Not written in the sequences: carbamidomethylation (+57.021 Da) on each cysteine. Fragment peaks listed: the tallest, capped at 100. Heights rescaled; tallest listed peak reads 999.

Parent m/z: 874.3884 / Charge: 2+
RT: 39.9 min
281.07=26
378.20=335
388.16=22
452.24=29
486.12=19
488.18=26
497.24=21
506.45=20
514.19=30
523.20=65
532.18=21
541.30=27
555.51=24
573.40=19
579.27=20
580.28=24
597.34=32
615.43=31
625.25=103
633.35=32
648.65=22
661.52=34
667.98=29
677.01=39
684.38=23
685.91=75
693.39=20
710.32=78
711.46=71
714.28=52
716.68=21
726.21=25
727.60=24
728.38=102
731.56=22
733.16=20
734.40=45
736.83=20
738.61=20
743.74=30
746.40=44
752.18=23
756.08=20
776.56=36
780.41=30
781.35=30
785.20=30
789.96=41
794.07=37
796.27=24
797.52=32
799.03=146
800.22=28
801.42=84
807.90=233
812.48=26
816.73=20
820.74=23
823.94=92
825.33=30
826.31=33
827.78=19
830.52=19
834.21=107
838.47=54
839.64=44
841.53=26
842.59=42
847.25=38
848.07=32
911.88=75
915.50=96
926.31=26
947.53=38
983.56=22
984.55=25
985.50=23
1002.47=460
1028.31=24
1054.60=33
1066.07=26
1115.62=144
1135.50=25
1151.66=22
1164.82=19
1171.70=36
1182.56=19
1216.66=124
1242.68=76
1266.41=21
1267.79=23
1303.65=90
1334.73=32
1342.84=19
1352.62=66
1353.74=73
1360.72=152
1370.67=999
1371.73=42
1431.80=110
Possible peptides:
1. MGQAGSTISNSHAQPFD, probability 99%
Mods: none
Elemental formula: C72H110N22O27S
Precursor mass error: -0.5 ppm
Intensity explained: 58%
Cleavages seen: 12 of 16
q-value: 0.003
Annotation: 378.20 (y3) | 801.42 (y7) | 915.50 (y8) | 1002.47 (y9) | 1115.62 (y10) | 1216.66 (y11) | 1303.65 (y12) | 1360.72 (y13) | 1431.80 (y14) | 633.35 (b7) | 746.40 (b8) | 947.53 (b10) | 1171.70 (b12) | 1242.68 (b13) | 1370.67 (b14) | 807.90 (b16++) | 984.55 (y9-H2O) | 615.43 (b7-H2O) | 728.38 (b8-H2O) | 1352.62 (b14-H2O) | 1353.74 (b14-NH3) | 799.03 (b16-H2O++) | 1371.73 (b14 isotope)

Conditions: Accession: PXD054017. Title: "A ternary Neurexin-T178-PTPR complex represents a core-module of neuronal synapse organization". Species listed for the study: Mus musculus and Rattus norvegicus. The sample: material: brain membrane fraction; treatment: affinity purification with anti-NXPH3; method: Orbitrap Elite, CID top10. The digestion used trypsin. The fragmentation method was CID. Low-resolution MS/MS; allow 0.5 m/z on fragment masses.